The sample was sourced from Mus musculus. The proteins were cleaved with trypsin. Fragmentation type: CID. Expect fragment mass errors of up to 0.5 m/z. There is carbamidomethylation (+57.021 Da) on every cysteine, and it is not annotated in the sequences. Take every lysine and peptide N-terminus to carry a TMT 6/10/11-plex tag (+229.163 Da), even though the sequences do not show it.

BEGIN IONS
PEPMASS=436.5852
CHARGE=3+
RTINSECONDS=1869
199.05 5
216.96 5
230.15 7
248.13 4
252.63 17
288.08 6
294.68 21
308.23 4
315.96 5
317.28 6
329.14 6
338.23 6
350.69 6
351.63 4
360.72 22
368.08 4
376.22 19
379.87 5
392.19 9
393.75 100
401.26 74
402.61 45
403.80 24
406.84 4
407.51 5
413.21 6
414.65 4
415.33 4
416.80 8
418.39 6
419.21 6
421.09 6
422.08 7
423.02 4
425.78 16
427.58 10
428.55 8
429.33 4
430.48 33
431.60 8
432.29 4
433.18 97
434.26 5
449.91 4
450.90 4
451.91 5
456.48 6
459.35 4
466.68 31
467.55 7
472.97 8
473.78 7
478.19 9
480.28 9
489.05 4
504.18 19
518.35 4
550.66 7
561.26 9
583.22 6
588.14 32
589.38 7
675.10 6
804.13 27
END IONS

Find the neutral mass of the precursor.
Neutral mass: 1306.734 Da; formula: (m/z − 1.00728) × 3.

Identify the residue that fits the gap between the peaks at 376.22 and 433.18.
Gap 56.96: glycine (G), residue mass 57.02.

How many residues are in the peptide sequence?
The peptide has 8 residues.

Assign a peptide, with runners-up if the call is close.
CVVSEAGK (near certain)

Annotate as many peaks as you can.
252.63 y3++; 294.68 b3++; 360.72 y5++; 376.22 y1+; 393.75 b5-H2O++; 401.26 y6-H2O++; 402.61 b5++; 430.48 parent-H2O+++; 433.18 y2+; 434.26 y2+ iso1; 466.68 b7++; 489.05 b2+; 504.18 y3+; 588.14 b3+; 675.10 b4+; 804.13 b5+

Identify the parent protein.
Protein phosphatase 1G (Ppm1g, Q61074), residues 348 to 355.